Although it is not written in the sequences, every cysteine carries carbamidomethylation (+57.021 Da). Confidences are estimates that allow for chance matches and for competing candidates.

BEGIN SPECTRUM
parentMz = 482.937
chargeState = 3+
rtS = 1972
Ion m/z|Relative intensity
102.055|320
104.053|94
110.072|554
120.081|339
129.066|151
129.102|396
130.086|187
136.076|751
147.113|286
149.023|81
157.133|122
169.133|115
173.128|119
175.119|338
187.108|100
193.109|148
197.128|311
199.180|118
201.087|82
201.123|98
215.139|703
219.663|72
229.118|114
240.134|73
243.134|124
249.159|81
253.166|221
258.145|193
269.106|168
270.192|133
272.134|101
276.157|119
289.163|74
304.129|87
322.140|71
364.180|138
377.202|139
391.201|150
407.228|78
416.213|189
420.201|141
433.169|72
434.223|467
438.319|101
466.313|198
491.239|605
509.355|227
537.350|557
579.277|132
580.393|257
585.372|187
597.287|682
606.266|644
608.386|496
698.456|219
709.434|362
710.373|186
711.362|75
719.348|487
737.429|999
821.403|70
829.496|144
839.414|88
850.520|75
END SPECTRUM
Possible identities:
#1 LRPVAAEIYGTEK (secure, 99%)
Modifications: none
Bonds covered: 10 of 12
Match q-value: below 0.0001
Observed mass: 1445.789 Da
Labelled peaks: 102.06 (immonium E), 129.10 (y(1)-18), 130.09 (y(1)-17), 136.08 (immonium Y), 147.11 (y(1)), 169.13 (internal-PV-28), 175.12 (b(3)-18^2+), 197.13 (internal-PV), 201.09 (internal-AE), 215.14 (internal-EI-28), 243.13 (internal-EI), 253.17 (b(2)-17), 258.15 (y(2)-18), 270.19 (b(2)), 276.16 (y(2)), 304.13 (internal-YGT-18), 322.14 (internal-YGT), 377.20 (y(3)), 416.21 (y(4)-18), 434.22 (y(4)), 438.32 (a(4)), 466.31 (b(4)), 509.36 (a(5)), 537.35 (b(5)), 579.28 (y(5)-18), 580.39 (a(6)), 597.29 (y(5)), 608.39 (b(6)), 709.43 (a(7)), 710.37 (y(6)), 737.43 (b(7)), 821.40 (y(7)-18), 839.41 (y(7)), 850.52 (b(8))

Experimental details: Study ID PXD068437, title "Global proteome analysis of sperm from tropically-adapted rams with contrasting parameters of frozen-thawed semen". organism=Ovis aries. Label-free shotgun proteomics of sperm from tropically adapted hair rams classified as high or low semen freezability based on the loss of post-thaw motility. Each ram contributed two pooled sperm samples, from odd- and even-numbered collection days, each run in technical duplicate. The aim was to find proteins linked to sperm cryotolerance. Conditions of this sample: strain: hair sheep. Protein digestion was performed with trypsin. Instrument of acquisition: Q Exactive Plus.